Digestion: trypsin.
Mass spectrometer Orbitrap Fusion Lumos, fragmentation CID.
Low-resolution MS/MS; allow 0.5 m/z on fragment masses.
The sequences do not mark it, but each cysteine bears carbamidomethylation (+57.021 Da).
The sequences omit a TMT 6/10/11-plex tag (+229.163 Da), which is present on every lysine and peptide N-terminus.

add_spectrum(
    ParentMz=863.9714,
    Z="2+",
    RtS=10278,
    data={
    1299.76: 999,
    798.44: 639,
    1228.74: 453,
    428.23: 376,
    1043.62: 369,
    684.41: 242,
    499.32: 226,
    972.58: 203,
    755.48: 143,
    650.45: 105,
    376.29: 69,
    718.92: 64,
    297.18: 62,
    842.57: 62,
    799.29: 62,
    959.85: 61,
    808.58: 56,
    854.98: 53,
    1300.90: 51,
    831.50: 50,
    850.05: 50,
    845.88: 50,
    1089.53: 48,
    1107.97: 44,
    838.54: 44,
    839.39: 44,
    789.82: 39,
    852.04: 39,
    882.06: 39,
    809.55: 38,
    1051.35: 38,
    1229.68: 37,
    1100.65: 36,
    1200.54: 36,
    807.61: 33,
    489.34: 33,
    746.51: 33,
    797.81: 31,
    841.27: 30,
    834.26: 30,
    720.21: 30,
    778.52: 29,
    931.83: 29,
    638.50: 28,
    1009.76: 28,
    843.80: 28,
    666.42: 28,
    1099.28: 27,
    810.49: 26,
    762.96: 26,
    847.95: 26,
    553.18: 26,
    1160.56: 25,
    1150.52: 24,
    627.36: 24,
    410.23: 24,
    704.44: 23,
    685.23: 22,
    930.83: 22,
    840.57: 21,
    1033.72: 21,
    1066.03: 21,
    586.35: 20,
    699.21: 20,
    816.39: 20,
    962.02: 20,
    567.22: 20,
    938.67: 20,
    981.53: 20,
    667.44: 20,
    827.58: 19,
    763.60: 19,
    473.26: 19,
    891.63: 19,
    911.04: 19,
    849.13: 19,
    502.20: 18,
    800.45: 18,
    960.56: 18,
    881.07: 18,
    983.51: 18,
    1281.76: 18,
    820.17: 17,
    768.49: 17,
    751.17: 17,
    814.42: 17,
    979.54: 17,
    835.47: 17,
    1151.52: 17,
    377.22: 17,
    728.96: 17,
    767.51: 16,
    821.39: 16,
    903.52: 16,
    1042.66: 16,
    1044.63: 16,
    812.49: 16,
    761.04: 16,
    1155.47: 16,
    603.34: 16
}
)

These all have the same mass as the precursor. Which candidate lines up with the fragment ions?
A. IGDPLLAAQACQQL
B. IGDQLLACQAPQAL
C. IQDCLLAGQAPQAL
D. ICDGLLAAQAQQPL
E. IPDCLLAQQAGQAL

C. Per candidate, the matched b and y ions number 1 for A, 6 for B, 13 for C, 4 for D and 0 for E.

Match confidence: 99%
Peak annotations:
410.23 → y4-H2O+
428.23 → y4+
499.32 → y5+
586.35 → b3+
627.36 → y6+
666.42 → y7-H2O+
684.41 → y7+
685.23 → y7+ 13C
746.51 → b4+
755.48 → y8+
831.50 → a5+
842.57 → b5-NH3+
854.98 → parent-H2O++
972.58 → b6+
1043.62 → b7+
1044.63 → b7+ 13C
1100.65 → b8+
1228.74 → b9+
1229.68 → b9+ 13C
1299.76 → b10+
1300.90 → b10+ 13C